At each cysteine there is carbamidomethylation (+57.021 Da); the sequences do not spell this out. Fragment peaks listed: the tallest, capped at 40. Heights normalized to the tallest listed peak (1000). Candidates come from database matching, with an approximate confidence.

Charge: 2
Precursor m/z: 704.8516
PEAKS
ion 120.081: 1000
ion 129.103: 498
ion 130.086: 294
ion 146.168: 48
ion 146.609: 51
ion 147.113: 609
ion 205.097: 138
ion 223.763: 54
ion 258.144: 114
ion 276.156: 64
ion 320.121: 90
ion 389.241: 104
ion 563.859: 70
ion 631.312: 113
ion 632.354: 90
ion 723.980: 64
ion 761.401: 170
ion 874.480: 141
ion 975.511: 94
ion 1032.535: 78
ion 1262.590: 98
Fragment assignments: y1+ +K at 147.11, y2+ +E at 276.16, y3+ +L at 389.24, y5+ +KD at 632.35, y6+ +E at 761.40, y7+ +I at 874.48, y12++ at 631.31, b2+ +FG at 205.10, b3+ +D at 320.12, b12+ at 1262.59, y1-H2O+ at 129.10, y1-NH3+ at 130.09, y2-H2O+ at 258.14, imm. F at 120.08
Ranked matches:
1) FGDGGTIEKDLEK [99%]
Mods: none | Monoisotopic mass: 1407.6882 Da | Intensity explained: 88% | Bonds covered: 9 of 12 | Protein match: Serine hydroxymethyltransferase (glyA, A0A060HMT8) | Position in protein: 350-362 | Species: Nitrososphaera viennensis

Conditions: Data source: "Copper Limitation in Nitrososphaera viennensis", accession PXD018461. The sample originates from Nitrososphaera viennensis EN76. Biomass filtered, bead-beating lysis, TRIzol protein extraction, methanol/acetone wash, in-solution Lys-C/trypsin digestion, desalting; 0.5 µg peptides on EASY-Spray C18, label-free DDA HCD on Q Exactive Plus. The sample: strain: EN76; material: cells; treatment: copper limitation (TETA chelator); time: 13 days; extract: TRIzol protein extract. Proteolysis was carried out with trypsin. Instrument of acquisition: Q Exactive Plus. Fragments with a clear isotope pattern were recalculated as singly charged ions.